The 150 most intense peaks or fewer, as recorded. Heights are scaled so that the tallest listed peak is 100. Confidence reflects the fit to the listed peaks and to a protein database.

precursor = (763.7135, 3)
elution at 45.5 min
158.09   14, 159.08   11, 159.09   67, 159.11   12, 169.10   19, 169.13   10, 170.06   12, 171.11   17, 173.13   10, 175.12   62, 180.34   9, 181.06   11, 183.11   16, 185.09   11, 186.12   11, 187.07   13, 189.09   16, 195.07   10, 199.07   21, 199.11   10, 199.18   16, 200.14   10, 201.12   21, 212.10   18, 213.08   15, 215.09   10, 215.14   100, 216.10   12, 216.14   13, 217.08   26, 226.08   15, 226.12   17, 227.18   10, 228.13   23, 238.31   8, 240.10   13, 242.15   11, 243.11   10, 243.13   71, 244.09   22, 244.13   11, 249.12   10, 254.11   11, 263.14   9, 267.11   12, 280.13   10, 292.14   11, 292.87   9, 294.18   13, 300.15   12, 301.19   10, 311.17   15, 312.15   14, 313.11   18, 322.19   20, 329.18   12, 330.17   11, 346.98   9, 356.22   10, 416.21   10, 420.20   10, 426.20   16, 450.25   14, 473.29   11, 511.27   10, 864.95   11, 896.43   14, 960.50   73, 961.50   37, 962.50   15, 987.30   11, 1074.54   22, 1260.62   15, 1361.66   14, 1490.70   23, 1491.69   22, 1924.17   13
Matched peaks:
y1 175.12
y2 322.19
y3 450.25
y7 960.50
y8 1074.54
y9 1260.62
y10 1361.66
y11 1490.70
b2 243.13
b3 330.17
y1-NH3 158.09
b3-H2O 312.15
a2 215.14
int GL 171.11
int EG 187.07
int ES-CO 189.09
int ES-H2O 199.07
int NP 212.10
int ES 217.08
int EGG-H2O 226.08
int GGL 228.13
int EGG 244.09
imm W 159.09
a2 13C 216.14
b2 13C 244.13
y7 13C 961.50
y11 13C 1491.69
Best match: IESEGGLIETWNPNNK(+57.02)QFR
Match confidence: 70%
Competing matches: none in contention

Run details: Proteins were cut into peptides with trypsin. Fragmentation mode: HCD.